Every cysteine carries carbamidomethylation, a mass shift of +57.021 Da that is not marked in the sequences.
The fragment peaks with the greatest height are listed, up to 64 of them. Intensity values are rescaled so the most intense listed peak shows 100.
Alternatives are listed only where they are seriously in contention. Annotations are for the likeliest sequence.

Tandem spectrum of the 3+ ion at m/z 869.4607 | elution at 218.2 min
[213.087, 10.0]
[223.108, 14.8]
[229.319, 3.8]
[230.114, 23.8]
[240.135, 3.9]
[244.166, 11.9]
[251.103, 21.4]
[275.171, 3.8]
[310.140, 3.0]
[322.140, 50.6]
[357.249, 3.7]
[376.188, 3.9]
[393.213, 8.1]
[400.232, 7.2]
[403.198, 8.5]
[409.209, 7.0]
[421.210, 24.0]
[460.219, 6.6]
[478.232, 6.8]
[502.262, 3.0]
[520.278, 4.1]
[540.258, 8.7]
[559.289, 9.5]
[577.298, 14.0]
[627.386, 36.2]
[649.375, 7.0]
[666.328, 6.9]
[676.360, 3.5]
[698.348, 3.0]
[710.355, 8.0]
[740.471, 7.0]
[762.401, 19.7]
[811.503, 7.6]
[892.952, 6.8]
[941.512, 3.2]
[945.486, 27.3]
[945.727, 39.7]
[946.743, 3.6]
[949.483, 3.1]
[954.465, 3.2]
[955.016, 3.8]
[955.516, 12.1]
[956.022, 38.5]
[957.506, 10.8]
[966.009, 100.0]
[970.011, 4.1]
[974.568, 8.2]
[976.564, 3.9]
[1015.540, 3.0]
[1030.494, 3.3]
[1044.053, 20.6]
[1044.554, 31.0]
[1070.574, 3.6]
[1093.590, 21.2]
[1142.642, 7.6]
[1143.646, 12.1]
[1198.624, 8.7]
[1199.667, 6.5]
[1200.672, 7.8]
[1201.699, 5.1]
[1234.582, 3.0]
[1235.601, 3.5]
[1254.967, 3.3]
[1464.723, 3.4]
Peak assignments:
a(2): 223.108
int. PAA: 240.135
b(2): 251.103
y(2): 275.171
b(3): 322.140
a(4): 393.213
b(4)-18: 403.198
b(4): 421.210
b(5)-18: 502.262
b(5): 520.278
b(6)-18: 559.289
b(6): 577.298
y(6): 627.386
b(7): 676.360
y(7): 740.471
y(8): 811.503
y(19)-17^2: 957.506
y(19)^2: 966.009
y(9): 974.568
y(20)^2: 1015.540
y(21)^2: 1044.053
y(21)^2+i: 1044.554
y(22)^2: 1093.590
y(12): 1199.667
y(12)+i: 1200.672
b(15): 1464.723
Proposed sequence: SYAVVGVPPDVMGIGPAYAIPAALQK plus a sodium ion in place of a proton (+21.982 Da), site not determined
Confidence in the match: 90%
Measured neutral mass: 2605.360 Da

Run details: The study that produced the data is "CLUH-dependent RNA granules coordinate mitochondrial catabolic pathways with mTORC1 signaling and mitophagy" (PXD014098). The material is from Mus musculus. The study asks how the mRNA-binding protein CLUH organises mitochondrial metabolism in liver cells in response to nutrients. Label-free proteomics compared primary hepatocytes from liver-specific Cluh knockout mice and wild-type littermates, under basal glucose-rich medium and after 2 h of HBSS starvation. Recorded for this sample: material: primary hepatocytes; genotype: liver-specific Cluh knockout. The digestion used trypsin. The peptide ions were fragmented by HCD; the mass spectrometer was Q Exactive.